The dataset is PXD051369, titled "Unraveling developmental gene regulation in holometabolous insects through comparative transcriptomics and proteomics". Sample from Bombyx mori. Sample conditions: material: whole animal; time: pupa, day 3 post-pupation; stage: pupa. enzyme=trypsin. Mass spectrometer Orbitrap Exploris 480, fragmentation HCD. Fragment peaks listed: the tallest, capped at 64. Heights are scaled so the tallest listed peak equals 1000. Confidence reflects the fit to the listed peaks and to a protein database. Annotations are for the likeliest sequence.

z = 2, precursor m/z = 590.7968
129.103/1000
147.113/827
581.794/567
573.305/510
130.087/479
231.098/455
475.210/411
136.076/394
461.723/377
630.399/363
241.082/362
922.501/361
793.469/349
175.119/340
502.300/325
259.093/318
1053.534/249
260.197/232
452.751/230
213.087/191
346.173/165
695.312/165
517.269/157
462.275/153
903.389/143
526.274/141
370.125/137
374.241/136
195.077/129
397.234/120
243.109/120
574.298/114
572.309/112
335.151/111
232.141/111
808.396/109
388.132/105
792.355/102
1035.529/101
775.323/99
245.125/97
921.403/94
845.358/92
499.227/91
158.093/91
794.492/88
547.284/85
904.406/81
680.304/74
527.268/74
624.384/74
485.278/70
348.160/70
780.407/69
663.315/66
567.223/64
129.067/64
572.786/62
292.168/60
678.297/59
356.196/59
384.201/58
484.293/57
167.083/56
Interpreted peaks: 147.113 is y1; 260.197 is y2; 502.300 is y4; 630.399 is y5; 397.234 is y6++; 922.501 is y7; 526.274 is y8++; 259.093 is b2; 388.132 is b3; 921.403 is b7; 129.103 is y1-H2O; 130.087 is y1-NH3; 484.293 is y4-H2O; 485.278 is y4-NH3; 452.751 is y7-H2O++; 517.269 is y8-H2O++; 241.082 is b2-H2O; 370.125 is b3-H2O; 775.323 is b6-H2O; 903.389 is b7-H2O; 231.098 is a2; 581.794 is precursor-H2O++; 243.109 is internal NQ; 292.168 is internal YK; 356.196 is internal NQI; 136.076 is Y immonium
Ranking:
  EEEYKNQIK (confidence 99%)
Modifications: none | Elemental formula: C51H81N13O19 | Order not shown by the fragments: N6-Q7